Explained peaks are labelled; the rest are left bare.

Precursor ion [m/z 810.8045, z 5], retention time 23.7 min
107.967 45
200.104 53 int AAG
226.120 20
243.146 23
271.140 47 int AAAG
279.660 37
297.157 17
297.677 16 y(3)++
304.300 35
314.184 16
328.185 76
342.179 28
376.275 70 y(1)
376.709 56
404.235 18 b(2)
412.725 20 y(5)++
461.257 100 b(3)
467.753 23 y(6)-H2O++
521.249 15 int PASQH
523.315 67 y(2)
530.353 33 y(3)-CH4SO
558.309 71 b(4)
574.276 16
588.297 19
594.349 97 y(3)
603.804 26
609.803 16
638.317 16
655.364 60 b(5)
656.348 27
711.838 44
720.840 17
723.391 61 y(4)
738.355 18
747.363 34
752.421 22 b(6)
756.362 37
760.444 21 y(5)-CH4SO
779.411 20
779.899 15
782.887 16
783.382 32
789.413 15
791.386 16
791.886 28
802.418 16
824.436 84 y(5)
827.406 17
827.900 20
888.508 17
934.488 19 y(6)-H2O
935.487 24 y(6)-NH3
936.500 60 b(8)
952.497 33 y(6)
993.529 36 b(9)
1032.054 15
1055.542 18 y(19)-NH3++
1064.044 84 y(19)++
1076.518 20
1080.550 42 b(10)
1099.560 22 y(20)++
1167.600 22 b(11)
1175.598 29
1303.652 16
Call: (tmt)-SSGPPPPSGSSGSEAAAGAAAPASQHPATGTGAVQTEAM(ox)K(tmt)
Certainty: 90%
Modifications: a TMT 6/10/11-plex tag on the N-terminus, oxidation on M39 and a TMT 6/10/11-plex tag on K40
Formula: C163[13C]8H275N47[15N]2O62S
Intensity explained: 57%
Cleavages seen: 17 of 39
Precursor neutral mass: 4048.986 Da
Stretches of unproven order: S1-S2, P7-S8, G12-A20, P22-V34

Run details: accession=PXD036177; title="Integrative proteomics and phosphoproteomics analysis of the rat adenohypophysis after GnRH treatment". Species of origin: Rattus norvegicus. Recorded for this sample: material: adenohypophysis; multiplexed conditions: negative control and GnRH (gonadorelin) treated. The proteins underwent trypsin digestion. For these measurements the instrument was Q Exactive HF and fragmentation was done by HCD.